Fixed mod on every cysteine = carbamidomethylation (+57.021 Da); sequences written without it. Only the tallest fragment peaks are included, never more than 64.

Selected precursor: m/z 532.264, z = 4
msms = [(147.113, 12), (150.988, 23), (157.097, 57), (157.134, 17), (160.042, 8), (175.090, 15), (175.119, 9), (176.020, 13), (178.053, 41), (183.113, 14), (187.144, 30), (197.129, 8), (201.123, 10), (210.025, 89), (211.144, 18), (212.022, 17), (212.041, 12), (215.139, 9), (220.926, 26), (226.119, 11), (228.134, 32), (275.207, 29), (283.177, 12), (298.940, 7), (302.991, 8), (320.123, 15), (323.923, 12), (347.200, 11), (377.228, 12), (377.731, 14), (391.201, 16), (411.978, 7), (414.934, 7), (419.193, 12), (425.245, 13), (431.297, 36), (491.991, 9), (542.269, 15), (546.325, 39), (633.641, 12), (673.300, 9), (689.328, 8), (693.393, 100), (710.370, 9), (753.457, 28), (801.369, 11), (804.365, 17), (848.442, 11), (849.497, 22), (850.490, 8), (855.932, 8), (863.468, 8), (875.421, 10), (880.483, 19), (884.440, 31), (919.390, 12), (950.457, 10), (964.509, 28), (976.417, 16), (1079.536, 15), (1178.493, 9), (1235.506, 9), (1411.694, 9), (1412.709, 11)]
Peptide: VGAMGGNKGGAFDDGVFDGVKK
Confidence: confident
Elemental formula: C92H144N26O30S | Cleavages seen: 13 of 21 | Measured neutral mass: 2125.027 Da | Order taken from the database: V1-G2, G6-K8, G9-F12, G15-V16, G19-V20
Matched peaks: 693.393: y6; 157.097: b2; 546.325: y5; 431.297: y4; 228.134: b3; 884.440: y18++; 275.207: y2; 964.509: y9; 320.123: int(FDG); 1079.536: y10; 425.245: y8++; 419.193: int(DGVF); 633.641: y19+++; 147.113: y1; 1412.709: y14 isotope; 347.200: y6++; 1411.694: y14; 855.932: y17++

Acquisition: The sample was taken from Arabidopsis thaliana. Immunoprecipitation and mass spectrometry of Pol IV complexes from Arabidopsis flowers. NRPD1-3xFLAG variants (wild type, CYC to AAA, YPMF to AAAA) were expressed in nrpd1-3 mutants to test association with CLSY proteins. Non-transgenic wild type controls were used for CLSY IPs. The sample: material: flowers, immunoprecipitated. Proteins were cut into peptides with trypsin. Data acquired on Q Exactive.